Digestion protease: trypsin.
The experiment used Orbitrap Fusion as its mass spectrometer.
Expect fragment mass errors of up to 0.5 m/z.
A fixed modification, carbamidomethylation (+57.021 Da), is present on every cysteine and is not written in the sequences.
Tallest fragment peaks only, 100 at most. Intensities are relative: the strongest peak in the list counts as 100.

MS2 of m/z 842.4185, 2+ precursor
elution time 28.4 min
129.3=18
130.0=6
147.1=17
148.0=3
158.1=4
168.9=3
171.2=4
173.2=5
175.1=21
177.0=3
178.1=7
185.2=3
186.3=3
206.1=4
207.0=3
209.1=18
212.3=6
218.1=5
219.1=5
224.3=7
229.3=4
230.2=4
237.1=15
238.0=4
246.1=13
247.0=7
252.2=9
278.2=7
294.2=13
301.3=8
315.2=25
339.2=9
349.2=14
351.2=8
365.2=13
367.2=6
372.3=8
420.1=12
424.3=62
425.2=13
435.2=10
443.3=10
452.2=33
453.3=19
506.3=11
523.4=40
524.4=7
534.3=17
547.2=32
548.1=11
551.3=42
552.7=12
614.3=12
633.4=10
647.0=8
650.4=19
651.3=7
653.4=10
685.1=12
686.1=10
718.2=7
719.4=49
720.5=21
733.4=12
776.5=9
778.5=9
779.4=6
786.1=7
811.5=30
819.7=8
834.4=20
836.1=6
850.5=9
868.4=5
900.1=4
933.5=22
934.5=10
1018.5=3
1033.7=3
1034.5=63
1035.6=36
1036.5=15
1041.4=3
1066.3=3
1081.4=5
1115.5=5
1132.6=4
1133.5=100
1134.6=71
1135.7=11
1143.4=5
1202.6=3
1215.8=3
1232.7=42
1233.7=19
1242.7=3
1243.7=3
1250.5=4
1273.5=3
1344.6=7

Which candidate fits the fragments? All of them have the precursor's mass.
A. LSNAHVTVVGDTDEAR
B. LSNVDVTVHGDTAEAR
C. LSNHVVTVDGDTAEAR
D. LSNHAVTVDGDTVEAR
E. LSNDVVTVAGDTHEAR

Best fit: C
Totals of matched b and y ions: 8 for A, 7 for B, 16 for C, 9 for D and 6 for E.

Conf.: 0.99
Interpreted peaks:
175.1 y1
246.1 y2
547.2 y5
719.4 y7
834.4 y8
933.5 y9
1034.5 y10
1133.5 y11
1232.7 y12
786.1 y15^2
315.2 b3
452.2 b4
551.3 b5
650.4 b6
850.5 b8
158.1 y1-NH3
229.3 y2-NH3
1115.5 y11-H2O
435.2 b4-NH3
534.3 b5-NH3
633.4 b6-NH3
733.4 b7-H2O
173.2 a2
424.3 a4
523.4 a5
548.1 y5 M+1
651.3 b6 M+1
720.5 y7 M+1
934.5 y9 M+1
1035.6 y10 M+1
1134.6 y11 M+1
1233.7 y12 M+1